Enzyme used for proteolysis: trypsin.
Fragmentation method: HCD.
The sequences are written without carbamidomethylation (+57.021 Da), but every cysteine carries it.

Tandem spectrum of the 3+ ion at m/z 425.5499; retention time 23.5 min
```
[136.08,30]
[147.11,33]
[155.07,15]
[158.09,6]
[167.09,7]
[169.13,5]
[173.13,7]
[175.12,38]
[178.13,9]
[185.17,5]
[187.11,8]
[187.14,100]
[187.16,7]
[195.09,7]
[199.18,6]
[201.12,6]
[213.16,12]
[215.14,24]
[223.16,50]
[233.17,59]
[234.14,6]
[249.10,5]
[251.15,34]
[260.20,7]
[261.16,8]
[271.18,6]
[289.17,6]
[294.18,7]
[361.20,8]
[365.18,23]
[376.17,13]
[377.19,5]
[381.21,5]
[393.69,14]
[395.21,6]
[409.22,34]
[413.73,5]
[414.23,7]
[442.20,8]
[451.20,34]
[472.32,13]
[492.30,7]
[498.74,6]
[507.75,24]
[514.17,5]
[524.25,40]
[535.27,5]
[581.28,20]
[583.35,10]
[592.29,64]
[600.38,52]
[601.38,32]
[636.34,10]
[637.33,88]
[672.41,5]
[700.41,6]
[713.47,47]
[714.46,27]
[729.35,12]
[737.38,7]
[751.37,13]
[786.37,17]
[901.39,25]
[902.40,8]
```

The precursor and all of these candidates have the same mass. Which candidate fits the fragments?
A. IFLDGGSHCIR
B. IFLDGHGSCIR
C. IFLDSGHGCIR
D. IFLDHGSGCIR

IFLDGHGSCIR, choice B. b and y ions with a match: 10 for A, 12 for B, 8 for C and 9 for D.

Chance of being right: 0.99
Ion assignments: 158.09 y1-NH3 | 175.12 y1 | 233.17 a2 | 261.16 b2 | 271.18 y2-NH3 | 365.18 y6^2 | 393.69 y7^2 | 442.20 y8-H2O^2 | 451.20 y8^2 | 498.74 y9-H2O^2 | 507.75 y9^2 | 535.27 y4 | 581.28 y10^2 | 592.29 y5 | 729.35 y6 | 786.37 y7 | 901.39 y8